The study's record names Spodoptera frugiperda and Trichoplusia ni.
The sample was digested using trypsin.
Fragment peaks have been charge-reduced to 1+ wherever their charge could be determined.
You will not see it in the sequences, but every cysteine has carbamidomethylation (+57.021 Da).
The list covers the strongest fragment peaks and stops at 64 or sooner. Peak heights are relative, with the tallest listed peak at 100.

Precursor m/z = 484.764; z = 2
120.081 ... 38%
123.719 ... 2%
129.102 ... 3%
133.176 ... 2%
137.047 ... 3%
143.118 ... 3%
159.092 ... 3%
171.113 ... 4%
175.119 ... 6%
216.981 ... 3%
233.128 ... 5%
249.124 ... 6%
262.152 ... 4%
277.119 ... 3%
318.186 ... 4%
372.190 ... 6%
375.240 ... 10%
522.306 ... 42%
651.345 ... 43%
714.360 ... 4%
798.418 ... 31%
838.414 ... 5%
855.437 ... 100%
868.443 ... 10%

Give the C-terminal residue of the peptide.
Arginine (R).

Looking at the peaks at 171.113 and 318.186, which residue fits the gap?
Spacing 147.073 -> phenylalanine (F), residue mass 147.068.

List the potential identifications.
LGFEFISR 99%

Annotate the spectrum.
120.08 imm F
143.12 a2
171.11 b2
175.12 y1
249.12 int. FE-CO
262.15 y2
277.12 int. FE
318.19 b3
375.24 y3
522.31 y4
651.35 y5
798.42 y6
838.41 y7-NH3
855.44 y7

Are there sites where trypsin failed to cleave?
No site was missed.

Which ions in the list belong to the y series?
y1, y2, y3, y4, y5, y6 and y7.

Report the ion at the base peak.
m/z 855.437 is y7: the last 7 residues (GFEFISR), charge 1+.

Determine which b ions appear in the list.
b2 and b3.